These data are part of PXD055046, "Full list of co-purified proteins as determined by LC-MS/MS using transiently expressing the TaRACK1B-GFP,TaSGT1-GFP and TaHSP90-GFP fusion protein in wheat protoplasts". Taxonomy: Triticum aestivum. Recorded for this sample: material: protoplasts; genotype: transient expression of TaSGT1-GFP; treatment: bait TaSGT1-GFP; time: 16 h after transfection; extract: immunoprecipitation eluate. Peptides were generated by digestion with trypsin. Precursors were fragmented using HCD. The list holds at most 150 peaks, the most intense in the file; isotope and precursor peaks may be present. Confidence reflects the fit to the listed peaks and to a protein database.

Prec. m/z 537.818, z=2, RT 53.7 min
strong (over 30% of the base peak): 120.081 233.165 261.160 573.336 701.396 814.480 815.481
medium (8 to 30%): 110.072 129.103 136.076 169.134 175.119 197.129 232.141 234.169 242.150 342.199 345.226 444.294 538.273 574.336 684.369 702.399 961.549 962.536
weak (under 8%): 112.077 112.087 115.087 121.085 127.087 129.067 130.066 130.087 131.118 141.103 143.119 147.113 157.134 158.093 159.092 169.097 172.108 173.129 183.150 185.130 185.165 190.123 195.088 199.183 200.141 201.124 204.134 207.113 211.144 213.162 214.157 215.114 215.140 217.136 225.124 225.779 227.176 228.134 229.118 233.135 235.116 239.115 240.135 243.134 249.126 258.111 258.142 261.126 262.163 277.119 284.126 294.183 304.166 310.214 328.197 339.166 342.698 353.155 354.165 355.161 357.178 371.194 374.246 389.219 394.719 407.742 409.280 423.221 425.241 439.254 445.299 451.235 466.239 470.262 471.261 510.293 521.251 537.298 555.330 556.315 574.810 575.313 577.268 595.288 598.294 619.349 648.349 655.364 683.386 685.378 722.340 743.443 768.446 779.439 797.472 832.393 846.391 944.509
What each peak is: y1 +R = 175.119; y2 +G = 232.141; y3 +L = 345.226; y4 +V = 444.294; y5 +E = 573.336; y6 +Q = 701.396; y7 +L = 814.480; y7++ = 407.742; y8 +F = 961.549; b2 +LF = 261.160; b3 +L = 374.246; y1-NH3 = 158.093; y2-NH3 = 215.114; y3-NH3 = 328.197; y5-H2O = 555.330; y5-NH3 = 556.315; y6-H2O = 683.386; y6-NH3 = 684.369; y6-H2O++ = 342.199; a2 = 233.165; internal VL-CO = 185.165; internal EV-CO = 201.124; internal VL = 213.162; internal LQ-CO = 214.157; internal EV = 229.118; internal LQ = 242.150; internal QE = 258.111; internal QEV-H2O = 339.166; internal QEV = 357.178; internal LQE = 371.194; internal FLQ = 389.219; internal LQEV = 470.262; R-NH3 immonium = 112.087; F immonium = 120.081; F immonium isotope = 121.085; a2 isotope = 234.169; b2 isotope = 262.163; y6-H2O++ isotope = 342.698; y4 isotope = 445.299; y5 isotope = 574.336; y6-NH3 isotope = 685.378; y6 isotope = 702.399; y7 isotope = 815.481
Candidates:
1. LFLQEVLGR: 99%
Mods: none; Calculated mass: 1073.6233 Da; Share of listed intensity explained: 71%; Cleavages seen: 8 of 8; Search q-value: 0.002; Organism: Triticum aestivum; Order taken from the database: none